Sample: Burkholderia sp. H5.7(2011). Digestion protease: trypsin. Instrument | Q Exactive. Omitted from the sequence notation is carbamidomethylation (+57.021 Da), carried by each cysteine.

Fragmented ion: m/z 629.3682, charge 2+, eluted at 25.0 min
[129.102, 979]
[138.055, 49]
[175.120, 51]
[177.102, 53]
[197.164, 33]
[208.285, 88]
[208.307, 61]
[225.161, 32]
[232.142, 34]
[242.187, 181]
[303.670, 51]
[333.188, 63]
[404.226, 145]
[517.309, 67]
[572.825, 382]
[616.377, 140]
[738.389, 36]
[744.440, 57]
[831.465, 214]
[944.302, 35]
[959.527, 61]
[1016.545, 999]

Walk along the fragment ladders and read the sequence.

The precursor ion at m/z 629.3682 carries charge 2+, so its neutral mass is 1256.722 Da.

The y ions, taken from the C-terminus, build up from water plus a proton (19.018):
y1 175.120: +156.102 = R
y2 232.142: +57.022 = G
y3 333.188: +101.046 = T
y4 404.226: +71.038 = A
y5 517.309: +113.083 = L/I
y6 616.377: +99.068 = V
y7 744.440: +128.063 = Q
y8 831.465: +87.025 = S
y9 959.527: +128.062 = Q
y10 1016.545: +57.018 = G
Between the last y ion and the whole peptide (MH+): 241.18 = maybe K + L/I; order not shown

Partial sequence: <gap 241.18>GQSQVLATGR. Mass does not tell L from I, so L stands for either.

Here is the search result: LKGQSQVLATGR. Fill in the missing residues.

LK accounts for the 241.18 gap (calc. 241.179).
The whole peptide comes to 1256.720 Da, against 1256.722 measured.

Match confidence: very high, 99%
Peak identities: y1 at 175.120, y2 at 232.142, y3 at 333.188, y4 at 404.226, y5 at 517.309, y6 at 616.377, y7 at 744.440, y8 at 831.465, y9 at 959.527, y10 at 1016.545, y11^2+ at 572.825, b2 at 242.187, b2-NH3 at 225.161